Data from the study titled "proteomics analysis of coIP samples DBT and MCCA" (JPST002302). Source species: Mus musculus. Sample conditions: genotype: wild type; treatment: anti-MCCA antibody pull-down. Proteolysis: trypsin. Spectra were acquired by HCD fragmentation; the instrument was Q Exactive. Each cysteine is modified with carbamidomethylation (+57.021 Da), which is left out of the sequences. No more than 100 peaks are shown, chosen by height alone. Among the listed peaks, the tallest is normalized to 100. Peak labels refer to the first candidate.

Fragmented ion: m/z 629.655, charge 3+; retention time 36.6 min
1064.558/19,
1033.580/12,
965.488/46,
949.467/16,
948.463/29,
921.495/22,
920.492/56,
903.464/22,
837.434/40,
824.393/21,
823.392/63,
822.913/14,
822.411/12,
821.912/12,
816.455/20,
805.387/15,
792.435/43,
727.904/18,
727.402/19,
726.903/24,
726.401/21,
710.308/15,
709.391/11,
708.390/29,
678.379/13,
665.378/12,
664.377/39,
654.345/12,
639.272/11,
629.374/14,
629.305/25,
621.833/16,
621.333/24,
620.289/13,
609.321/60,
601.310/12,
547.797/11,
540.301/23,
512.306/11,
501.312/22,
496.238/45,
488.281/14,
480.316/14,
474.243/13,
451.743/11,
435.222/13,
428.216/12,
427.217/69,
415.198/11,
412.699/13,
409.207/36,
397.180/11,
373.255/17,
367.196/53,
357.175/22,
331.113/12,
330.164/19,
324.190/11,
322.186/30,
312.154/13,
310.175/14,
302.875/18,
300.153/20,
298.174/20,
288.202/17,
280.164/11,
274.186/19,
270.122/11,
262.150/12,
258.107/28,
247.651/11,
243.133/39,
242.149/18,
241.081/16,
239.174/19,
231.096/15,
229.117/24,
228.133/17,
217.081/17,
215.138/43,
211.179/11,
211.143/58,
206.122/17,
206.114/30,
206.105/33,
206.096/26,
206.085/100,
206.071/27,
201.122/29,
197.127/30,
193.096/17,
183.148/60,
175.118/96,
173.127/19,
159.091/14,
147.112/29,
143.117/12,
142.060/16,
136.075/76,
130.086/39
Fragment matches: 130.086 -> y1-NH3; 136.075 -> immonium Y; 147.112 -> y1; 215.138 -> a2; 243.133 -> b2; 300.153 -> int(LEG); 310.175 -> y2; 312.154 -> b3-H2O; 330.164 -> b3; 357.175 -> int(ELN); 367.196 -> y3; 474.243 -> y8-H2O^2+; 496.238 -> y4; 601.310 -> y10^2+; 609.321 -> y5; 708.390 -> y6; 709.391 -> y6 13C; 805.387 -> b7-H2O; 822.913 -> y14^2+; 823.392 -> b7; 824.393 -> b7 13C; 837.434 -> y7; 948.463 -> y8-NH3; 949.467 -> y8-NH3 13C; 965.488 -> y8; 1064.558 -> y9
Best candidate: (+42.01)-LSSELNHVQEVLEGYK (0.85) / other (0.15)
Modified residues: acetylation on the N-terminus; Molecular formula: C83H131N21O29; Explained intensity: 32%; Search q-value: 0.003; Order not fixed by the main ion series: L1-S2, E4-N6